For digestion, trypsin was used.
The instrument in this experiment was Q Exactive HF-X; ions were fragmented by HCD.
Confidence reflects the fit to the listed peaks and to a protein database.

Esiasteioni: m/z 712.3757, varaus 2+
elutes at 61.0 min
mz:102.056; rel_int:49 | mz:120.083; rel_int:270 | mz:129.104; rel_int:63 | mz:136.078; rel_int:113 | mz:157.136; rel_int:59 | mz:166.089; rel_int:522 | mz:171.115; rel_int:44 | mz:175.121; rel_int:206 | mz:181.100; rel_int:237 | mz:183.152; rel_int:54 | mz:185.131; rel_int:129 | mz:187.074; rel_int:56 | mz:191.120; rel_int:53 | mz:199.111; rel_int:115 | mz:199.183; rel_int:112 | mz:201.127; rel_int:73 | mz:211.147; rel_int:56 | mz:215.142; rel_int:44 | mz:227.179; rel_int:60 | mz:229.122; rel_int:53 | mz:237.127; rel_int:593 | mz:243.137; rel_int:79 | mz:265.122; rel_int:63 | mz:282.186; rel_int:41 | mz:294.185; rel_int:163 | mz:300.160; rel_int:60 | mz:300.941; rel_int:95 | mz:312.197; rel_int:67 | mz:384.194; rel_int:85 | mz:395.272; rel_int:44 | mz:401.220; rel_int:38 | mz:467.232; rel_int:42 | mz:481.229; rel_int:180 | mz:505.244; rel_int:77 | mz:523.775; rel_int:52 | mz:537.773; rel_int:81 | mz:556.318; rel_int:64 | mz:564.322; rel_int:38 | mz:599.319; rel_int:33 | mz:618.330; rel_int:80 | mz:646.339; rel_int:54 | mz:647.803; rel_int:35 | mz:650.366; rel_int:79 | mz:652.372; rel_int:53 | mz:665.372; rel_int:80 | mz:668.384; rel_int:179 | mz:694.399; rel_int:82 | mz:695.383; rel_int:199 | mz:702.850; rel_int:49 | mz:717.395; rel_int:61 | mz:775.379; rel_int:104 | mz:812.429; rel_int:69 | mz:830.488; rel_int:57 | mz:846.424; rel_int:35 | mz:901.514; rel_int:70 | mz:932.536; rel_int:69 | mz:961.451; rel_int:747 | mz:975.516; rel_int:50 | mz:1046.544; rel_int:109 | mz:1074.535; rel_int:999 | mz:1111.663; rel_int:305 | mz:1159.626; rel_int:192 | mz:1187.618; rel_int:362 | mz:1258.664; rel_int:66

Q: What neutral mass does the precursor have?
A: It is 1422.737 Da, since (m/z − 1.00728) × 2 gives that value.

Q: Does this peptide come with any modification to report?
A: Modifications to report: none.

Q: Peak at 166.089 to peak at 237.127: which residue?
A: It works out to 71.038, which fits alanine (A) (residue mass 71.037).

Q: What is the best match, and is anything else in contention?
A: DINRFEGELIAF
Probability correct: 0.99
Also possible: none

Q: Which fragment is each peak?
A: 1074.535: b9 | 961.451: b8 | 237.127: y2 | 166.089: y1 | 1187.618: b10 | 120.083: Imm-F | 1159.626: a10 | 481.229: b8^2+ | 185.131: int IA | 199.183: int LI-28 | 1046.544: a9 | 775.379: b6 | 537.773: b9^2+ | 243.137: int EL | 201.127: a2 | 1258.664: b11 | 227.179: int LI | 300.160: int GEL | 157.136: int IA-28 | 187.074: int EG | 646.339: b5 | 229.122: b2 | 102.056: Imm-E | 215.142: int EL-28

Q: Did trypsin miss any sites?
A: 1 (after R4).